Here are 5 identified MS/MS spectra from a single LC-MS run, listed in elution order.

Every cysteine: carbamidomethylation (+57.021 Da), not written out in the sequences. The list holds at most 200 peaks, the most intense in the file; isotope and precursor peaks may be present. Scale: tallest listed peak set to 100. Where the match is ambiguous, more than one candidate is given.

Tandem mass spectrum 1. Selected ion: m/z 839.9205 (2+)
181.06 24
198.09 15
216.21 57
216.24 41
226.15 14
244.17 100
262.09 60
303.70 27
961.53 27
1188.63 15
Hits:
1. NM[Oxidation]QTNIEISSSTIPK, fairly high, 90%
Formula: C69H119N19O27S
Bonds covered: 4 of 14
Taxon: Streptococcus mutans
Annotation:
y2+ 244.17
y9+ 961.53
y11+ 1188.63
b2+ 262.09
y2-H2O+ 226.15
b2-CH4SO+ 198.09

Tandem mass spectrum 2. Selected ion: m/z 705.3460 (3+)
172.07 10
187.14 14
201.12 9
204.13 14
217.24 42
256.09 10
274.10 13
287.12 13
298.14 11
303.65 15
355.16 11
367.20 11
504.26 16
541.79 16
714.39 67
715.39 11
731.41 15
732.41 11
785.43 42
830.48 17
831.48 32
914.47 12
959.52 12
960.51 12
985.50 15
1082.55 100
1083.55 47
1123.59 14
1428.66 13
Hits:
1. VGDTVTLADCPAEAPLHGYK, fairly high, 90%
Formula: C92H144N24O31S
Bonds covered: 8 of 19
Taxon: Streptococcus mutans
Annotation:
y3+ 367.20
y4+ 504.26
y6+ 714.39
y7+ 785.43
y8+ 914.47
y9+ 985.50
y10+ 1082.55
y10++ 541.79
y13+ 1428.66
b4-H2O+ 355.16
internal TV 201.12
internal GDT-H2O 256.09
internal GDT 274.10
internal PAE 298.14
y6+ M+1 715.39
y10+ M+1 1083.55

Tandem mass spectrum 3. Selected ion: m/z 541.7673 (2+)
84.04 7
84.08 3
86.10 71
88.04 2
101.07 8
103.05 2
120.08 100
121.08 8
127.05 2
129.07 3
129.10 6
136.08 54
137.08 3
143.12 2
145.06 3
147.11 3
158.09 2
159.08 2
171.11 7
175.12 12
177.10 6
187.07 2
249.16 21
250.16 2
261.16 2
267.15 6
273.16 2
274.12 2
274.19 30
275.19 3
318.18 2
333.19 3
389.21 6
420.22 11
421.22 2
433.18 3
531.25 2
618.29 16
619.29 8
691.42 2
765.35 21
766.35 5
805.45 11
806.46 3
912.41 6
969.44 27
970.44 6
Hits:
1. IGFFNDDVR, high, 99%
Formula: C49H71N13O15
Bonds covered: 7 of 8
Taxon: Streptococcus mutans
Annotation:
y1+ 175.12
y2+ 274.19
y3+ 389.21
y5+ 618.29
y6+ 765.35
y7+ 912.41
y8+ 969.44
b2+ 171.11
b3+ 318.18
y1-NH3+ 158.09
a2+ 143.12
immonium L/I 86.10
immonium D 88.04
immonium F 120.08
immonium F M+1 121.08
y2+ M+1 275.19
y5+ M+1 619.29
y6+ M+1 766.35
y8+ M+1 970.44

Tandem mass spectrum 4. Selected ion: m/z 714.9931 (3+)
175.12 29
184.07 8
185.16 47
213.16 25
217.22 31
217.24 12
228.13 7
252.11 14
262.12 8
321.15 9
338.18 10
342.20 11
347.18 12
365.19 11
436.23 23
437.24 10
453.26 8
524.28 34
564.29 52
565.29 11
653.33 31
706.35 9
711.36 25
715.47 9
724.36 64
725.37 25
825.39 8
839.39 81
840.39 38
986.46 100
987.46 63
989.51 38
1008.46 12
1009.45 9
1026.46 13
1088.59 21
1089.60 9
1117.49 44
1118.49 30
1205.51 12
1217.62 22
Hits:
1. HNLAQFNNSMFDAESVYR, high, 99%
Formula: C93H135N27O30S
Bonds covered: 15 of 17
Taxon: Streptococcus mutans
Annotation:
y1+ 175.12
y2+ 338.18
y3+ 437.24
y4+ 524.28
y5+ 653.33
y6+ 724.36
y7+ 839.39
y8+ 986.46
y9+ 1117.49
b2+ 252.11
b3+ 365.19
b4+ 436.23
b5+ 564.29
b6+ 711.36
b7+ 825.39
b9+ 1026.46
y2-NH3+ 321.15
y6-H2O+ 706.35
b3-H2O+ 347.18
b9-H2O+ 1008.46
b9-NH3+ 1009.45
internal NL 228.13
internal FN 262.12
y6+ M+1 725.37
y7+ M+1 840.39
y8+ M+1 987.46
y9+ M+1 1118.49
Probably co-isolated: VLEVSDDEIVAIK [z=2] - b2+ 213.16, b3+ 342.20, y9+ 989.51, y10+ 1088.59, y11+ 1217.62

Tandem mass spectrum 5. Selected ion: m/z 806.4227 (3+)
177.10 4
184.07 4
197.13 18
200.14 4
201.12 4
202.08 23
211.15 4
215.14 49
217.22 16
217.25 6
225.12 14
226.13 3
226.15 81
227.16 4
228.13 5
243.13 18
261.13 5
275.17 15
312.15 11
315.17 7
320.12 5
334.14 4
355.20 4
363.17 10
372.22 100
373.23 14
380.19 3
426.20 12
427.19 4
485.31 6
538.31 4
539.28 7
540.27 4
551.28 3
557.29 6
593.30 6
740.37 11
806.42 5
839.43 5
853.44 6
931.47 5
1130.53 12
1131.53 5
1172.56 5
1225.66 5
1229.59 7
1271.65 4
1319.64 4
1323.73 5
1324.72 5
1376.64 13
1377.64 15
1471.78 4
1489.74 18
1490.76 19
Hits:
1. ELSNLGFDAFVNEHLVFIPKQ, fairly high, 90%
Formula: C113H169N27O32
Bonds covered: 6 of 20
Taxon: Streptococcus mutans
Annotation:
y2+ 275.17
y3+ 372.22
y4+ 485.31
y11+ 1323.73
b2+ 243.13
b5+ 557.29
y3-NH3+ 355.20
b2-H2O+ 225.12
b3-H2O+ 312.15
b4-H2O+ 426.20
b4-NH3+ 427.19
b5-H2O+ 539.28
b5-NH3+ 540.27
a2+ 215.14
precursor+++ 806.42
internal SN-H2O 184.07
internal NL-CO 200.14
internal LS 201.12
internal SN 202.08
internal IP 211.15
internal PK 226.15
internal NL 228.13
internal LSN 315.17
internal GFD 320.12
internal FDA 334.14
internal EHL 380.19
internal PK M+1 227.16
y3+ M+1 373.23

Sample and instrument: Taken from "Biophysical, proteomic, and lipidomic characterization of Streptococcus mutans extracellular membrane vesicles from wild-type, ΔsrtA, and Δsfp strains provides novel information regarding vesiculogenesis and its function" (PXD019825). Source species: Streptococcus mutans serotype C. Sample details: material: cytoplasmic membrane; medium: Terleckyj defined medium; genotype: sfp deletion. The sample was digested using trypsin. Spectrometer: Q Exactive HF.